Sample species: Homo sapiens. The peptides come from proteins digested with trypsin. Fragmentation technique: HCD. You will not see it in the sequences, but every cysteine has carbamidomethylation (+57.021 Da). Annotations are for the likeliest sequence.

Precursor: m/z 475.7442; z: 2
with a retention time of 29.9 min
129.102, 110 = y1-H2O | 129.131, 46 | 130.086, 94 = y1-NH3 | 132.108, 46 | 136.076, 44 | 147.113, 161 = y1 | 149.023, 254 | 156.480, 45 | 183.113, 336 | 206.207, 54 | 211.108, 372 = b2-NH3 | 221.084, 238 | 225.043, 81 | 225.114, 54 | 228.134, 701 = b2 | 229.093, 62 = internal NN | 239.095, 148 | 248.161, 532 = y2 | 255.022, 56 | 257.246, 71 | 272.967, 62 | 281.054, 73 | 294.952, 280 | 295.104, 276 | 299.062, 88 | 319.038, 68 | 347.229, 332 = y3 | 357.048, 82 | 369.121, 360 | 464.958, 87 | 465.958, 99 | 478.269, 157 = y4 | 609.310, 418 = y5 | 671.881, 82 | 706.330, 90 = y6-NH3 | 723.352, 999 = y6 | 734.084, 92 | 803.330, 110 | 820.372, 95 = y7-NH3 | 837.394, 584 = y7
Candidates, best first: {"LNNMMVTK": 0.99}
Chemical formula: C39H71N11O12S2
Error: +1.4 ppm
Matched intensity: 59%
Cleavages seen: 7 of 7
Protein's organism: Homo sapiens
Order taken from the database: none